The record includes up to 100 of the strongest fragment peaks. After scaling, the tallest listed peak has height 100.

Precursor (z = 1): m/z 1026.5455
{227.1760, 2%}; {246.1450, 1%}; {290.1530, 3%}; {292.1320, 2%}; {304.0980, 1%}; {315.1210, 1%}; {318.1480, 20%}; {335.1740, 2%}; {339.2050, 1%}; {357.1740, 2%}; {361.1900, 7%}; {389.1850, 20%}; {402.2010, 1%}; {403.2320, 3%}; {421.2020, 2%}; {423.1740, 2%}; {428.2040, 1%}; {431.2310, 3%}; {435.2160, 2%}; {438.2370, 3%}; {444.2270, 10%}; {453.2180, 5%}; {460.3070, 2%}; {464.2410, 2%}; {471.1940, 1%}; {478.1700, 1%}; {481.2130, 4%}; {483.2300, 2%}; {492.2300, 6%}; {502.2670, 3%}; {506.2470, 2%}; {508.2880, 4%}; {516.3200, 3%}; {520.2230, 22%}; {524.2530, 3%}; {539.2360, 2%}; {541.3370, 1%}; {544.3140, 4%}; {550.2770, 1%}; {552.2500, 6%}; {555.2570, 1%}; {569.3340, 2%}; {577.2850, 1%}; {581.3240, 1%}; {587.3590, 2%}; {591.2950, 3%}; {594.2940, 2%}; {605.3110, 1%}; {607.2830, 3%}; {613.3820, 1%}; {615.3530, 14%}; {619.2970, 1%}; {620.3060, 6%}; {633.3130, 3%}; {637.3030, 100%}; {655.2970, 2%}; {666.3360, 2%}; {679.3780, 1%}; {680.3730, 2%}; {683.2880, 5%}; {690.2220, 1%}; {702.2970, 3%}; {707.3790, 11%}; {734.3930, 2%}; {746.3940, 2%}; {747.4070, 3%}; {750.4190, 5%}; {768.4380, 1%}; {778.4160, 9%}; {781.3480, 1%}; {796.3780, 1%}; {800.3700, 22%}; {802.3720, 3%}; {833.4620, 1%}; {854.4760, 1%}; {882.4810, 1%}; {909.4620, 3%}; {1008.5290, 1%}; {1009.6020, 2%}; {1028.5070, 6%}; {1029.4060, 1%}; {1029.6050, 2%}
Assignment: LLYPGYAMV
Assignment confidence: high, 99%
Formula: C50H75N9O12S | Calculated mass: 1025.5256 Da | Error: +12.3 ppm | Bonds covered: 6 of 8 | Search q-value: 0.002 | Protein: Gap junction beta-1 protein (GJB1, P08034) | Protein positions: 155-163 | Taxon: Homo sapiens
Fragment annotation:
227.1760  b2
292.1320  int. GYA
318.1480  int. YPG
389.1850  int. PGYA
423.1740  int. GYAM
431.2310  int. LYPG
481.2130  int. YPGY
483.2300  y4
516.3200  a5
520.2230  int. PGYAM
544.3140  b5
637.3030  y6
679.3780  a6
707.3790  b6
750.4190  a7
778.4160  b7
800.3700  y7
909.4620  b8
1008.5290  p-H2O

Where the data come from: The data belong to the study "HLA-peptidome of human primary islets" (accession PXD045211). The biological source of the sample is Homo sapiens. Conditions of this sample: material: pancreatic islets; clinical group: non-diabetic donor; treatment: none (untreated); extract: HLA class I-bound peptides (W6/32 immunoprecipitation). Sample preparation did not include digestion with a protease. For these measurements the instrument was timsTOF SCP.